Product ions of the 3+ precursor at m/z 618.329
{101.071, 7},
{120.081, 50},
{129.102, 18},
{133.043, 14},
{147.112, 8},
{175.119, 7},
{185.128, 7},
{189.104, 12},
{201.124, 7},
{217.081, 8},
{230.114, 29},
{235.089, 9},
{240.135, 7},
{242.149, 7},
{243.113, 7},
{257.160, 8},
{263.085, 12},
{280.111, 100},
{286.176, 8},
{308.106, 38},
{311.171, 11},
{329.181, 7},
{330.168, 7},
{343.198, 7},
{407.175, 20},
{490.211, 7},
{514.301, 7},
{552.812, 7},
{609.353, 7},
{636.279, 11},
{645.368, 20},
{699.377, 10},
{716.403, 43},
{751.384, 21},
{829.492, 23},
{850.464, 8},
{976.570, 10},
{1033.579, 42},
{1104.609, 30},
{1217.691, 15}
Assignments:
mz,ion
147.11,y1 +K
645.37,y5
716.40,y6 +A
829.49,y7 +L
1033.58,y9 +GF
1104.61,y10 +A
552.81,y10²⁺
1217.69,y11 +L
609.35,y11²⁺
308.11,b2 +C(cam)F
407.18,b3 +V
636.28,b5 +TQ
129.10,y1-H2O
514.30,y4-NH3
699.38,y6-NH3
490.21,b4-H2O
133.04,a1
280.11,a2
185.13,internal LA
201.12,internal VT
230.11,internal TQ
242.15,internal QL
257.16,internal QK
311.17,internal VTQ-H2O
329.18,internal VTQ
343.20,internal TQL
101.07,Imm-Q
120.08,Imm-F
Proposed peptide: C(cam)FVTQLAGFLANQQKK
Probability: 0.99
Calculated mass: 1851.9665 Da
Explained intensity: 83%
Measured neutral mass: 1851.965 Da

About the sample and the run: The fragments were produced by HCD. Material: synthetic peptides.